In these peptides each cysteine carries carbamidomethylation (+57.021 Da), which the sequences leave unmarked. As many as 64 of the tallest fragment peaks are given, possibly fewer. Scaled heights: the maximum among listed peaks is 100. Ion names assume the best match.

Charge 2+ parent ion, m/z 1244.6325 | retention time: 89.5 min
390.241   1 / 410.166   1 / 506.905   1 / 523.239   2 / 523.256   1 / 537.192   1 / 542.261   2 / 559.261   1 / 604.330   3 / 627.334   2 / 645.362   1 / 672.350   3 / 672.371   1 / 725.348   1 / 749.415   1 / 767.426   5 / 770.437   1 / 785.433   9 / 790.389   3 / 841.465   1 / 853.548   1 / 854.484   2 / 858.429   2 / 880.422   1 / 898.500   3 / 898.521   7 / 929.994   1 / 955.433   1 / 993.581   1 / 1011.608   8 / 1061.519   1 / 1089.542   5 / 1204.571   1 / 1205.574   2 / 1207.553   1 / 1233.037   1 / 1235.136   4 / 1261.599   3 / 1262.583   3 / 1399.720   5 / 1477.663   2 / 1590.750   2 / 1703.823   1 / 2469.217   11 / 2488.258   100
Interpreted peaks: 604.330 y5; 672.350 b7; 767.426 b8-H2O; 785.433 b8; 790.389 y7; 898.521 b9; 993.581 b10-H2O; 1011.608 b10; 1089.542 y10; 1204.571 y11; 1261.599 y12; 1399.720 b14; 1477.663 y14; 1590.750 y15; 1703.823 y16; 2488.258 parent
Suggested sequence: EGTASILILLTDGDPTTGETNIEK [highly likely]
Modified residues: none; Elemental formula: C106H178N26O42; Order not shown by the fragments: E1-L7, T11-D12, P15-T17, G18-E19, T20-K24

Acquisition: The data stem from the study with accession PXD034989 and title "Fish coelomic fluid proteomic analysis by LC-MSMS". Proteins were cut into peptides with trypsin. The mass spectrometer used for acquisition was timsTOF Pro.